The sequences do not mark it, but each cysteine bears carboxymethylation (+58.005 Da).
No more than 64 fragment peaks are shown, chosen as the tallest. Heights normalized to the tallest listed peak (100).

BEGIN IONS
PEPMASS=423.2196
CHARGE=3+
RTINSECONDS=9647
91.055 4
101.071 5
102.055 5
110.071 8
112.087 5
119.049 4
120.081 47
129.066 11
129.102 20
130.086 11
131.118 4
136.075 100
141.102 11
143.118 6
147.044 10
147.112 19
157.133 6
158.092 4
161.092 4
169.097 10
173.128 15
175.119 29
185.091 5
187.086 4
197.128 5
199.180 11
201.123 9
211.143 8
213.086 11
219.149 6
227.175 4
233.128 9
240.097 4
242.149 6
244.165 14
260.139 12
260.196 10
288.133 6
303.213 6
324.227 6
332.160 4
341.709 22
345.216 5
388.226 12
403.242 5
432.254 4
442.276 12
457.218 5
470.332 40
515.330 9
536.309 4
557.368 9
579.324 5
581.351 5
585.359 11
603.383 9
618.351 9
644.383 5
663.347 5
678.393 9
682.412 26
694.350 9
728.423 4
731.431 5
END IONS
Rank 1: QQFAVDFEKR
Reliability: 90%
Modifications: none
Molecular formula: C57H86N16O17
Error: +1.0 ppm
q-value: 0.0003
Neutral mass: 1266.637 Da
Specificity: one end was not made by the enzyme
Marked peaks:
101.071: a1
102.055: immonium E
112.087: immonium R-NH3
120.081: immonium F
158.092: y1-NH3
175.119: y1
240.097: b2-NH3
303.213: y2
432.254: y3
457.218: b4-H2O
579.324: y4
694.350: y5

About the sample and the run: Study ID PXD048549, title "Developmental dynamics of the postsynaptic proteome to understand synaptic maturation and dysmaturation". The study's record names Callithrix jacchus and Mus musculus. Experimental condition: health: normal; time: adult; extract: postsynaptic density fraction. The protein sample was treated with trypsin for digestion. Fragmentation: HCD; instrument: Q Exactive HF-X.